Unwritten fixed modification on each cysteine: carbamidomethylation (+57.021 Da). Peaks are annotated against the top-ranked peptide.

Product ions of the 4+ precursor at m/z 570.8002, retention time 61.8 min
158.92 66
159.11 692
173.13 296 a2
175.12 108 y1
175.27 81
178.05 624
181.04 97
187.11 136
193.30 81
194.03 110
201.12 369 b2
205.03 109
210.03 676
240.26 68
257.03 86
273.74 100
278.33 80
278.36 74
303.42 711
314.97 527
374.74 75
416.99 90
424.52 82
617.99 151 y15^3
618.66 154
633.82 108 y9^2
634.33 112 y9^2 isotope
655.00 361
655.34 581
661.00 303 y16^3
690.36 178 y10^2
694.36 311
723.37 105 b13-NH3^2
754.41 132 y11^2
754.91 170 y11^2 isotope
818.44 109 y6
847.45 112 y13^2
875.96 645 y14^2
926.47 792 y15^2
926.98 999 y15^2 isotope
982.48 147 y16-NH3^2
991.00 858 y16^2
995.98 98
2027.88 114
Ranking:
1. ISVETGGEKIEYRVWNPFR (0.99)
Theoretical neutral mass: 2279.1699 Da
Precursor error: +0.8 ppm
Explained intensity: 48%
Taxon: Drosophila virilis

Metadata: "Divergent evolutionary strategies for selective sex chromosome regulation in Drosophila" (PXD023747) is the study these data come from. The sample was sourced from Drosophila virilis. FLAG pull-down; on-bead trypsin digestion, reduction, alkylation, desalting; Ultimate 3000 nanoLC, 15 cm ReproSil C18-AQ column, 50-min acetonitrile gradient; Q Exactive HF, data-dependent top-10 acquisition, label-free. The proteins underwent trypsin digestion. The instrument in this experiment was Q Exactive HF; ions were fragmented by HCD.